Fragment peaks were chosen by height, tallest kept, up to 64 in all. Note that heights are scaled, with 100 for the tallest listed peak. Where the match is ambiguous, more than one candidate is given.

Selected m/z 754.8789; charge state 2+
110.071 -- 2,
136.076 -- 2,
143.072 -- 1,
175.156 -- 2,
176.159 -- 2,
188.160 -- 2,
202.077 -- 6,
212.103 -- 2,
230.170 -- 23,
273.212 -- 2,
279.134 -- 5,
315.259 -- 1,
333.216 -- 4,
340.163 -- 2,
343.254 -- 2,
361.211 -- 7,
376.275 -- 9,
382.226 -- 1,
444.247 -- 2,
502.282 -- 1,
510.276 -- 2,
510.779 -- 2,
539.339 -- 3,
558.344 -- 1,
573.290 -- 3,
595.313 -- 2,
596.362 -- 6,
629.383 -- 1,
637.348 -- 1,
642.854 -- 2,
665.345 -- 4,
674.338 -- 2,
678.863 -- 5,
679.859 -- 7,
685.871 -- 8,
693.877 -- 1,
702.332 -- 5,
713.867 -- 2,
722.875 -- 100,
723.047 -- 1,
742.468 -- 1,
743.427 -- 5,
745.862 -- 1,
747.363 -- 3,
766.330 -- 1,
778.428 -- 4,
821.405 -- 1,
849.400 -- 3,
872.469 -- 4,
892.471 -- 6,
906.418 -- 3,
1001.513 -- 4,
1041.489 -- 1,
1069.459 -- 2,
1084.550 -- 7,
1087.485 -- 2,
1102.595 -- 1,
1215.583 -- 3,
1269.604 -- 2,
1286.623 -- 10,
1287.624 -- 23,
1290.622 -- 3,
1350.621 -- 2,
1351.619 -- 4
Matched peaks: prec-CH4SO^2 722.875, whole tag 230.170, y1 376.275, b1 361.211, y7-CH4SO 1084.550, y3 596.362, y4 743.427, b4-CH4SO 702.332, y5 872.469, y6 1001.513, a1 333.216, b6-CH4SO 906.418, b5-CH4SO 849.400, b3-CH4SO 573.290, y2 539.339, b2-CH4SO 444.247, imm(Y) 136.076, b4 766.330
Leading candidate: (+229.16)-MM(+15.99)EEFGYK(+229.16), probability 0.85
PTMs: a TMT 6/10/11-plex tag on the N-terminus, oxidation on M2 and a TMT 6/10/11-plex tag on K8
Formula: C62[13C]8H107N11[15N]2O19S2
Calculated mass: 1507.7457 Da
Bond coverage: 7 of 7
Order not shown by the fragments: none

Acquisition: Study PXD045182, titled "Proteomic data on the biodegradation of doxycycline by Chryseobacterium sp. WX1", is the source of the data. Organism: Chryseobacterium sp. P567. Sample conditions: strain: WX1; material: cells; time: 24 h; medium: doxycycline degradation medium. Cleaved with trypsin. The spectra come from Orbitrap Exploris 480, and fragmentation was by HCD.